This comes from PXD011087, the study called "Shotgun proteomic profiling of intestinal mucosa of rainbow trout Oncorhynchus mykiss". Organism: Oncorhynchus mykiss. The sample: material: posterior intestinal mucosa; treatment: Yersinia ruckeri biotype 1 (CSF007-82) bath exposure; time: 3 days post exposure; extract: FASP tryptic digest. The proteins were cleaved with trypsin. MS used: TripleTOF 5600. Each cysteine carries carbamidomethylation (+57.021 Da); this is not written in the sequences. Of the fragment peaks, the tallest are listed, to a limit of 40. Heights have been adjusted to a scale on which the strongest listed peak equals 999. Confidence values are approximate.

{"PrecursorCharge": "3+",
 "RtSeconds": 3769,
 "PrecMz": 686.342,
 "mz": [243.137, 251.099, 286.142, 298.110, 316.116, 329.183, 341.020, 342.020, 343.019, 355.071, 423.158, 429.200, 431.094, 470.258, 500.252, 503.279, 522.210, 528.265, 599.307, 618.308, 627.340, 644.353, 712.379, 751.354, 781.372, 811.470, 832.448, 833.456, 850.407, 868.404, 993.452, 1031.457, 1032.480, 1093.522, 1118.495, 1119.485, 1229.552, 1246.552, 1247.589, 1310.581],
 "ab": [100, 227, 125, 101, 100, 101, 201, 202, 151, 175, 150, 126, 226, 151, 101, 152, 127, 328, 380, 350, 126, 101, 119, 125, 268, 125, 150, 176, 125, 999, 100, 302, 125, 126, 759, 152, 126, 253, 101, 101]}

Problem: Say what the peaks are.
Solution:
503.279	y5
618.308	y6
781.372	y7
868.404	y8
1031.457	y9
1118.495	y10
1246.552	y11
470.258	b5
599.307	b6
712.379	b7
329.183	y3-18
243.137	y5-18(2+)
850.407	y8-18

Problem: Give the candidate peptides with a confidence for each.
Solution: AIVGEELVQSYSYDGVEAK (0.99)

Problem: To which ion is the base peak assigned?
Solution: The peak at m/z 868.404 is assigned to y8, which represents the last 8 residues (SYDGVEAK), charge 1+.

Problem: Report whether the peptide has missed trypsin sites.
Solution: Count: 0.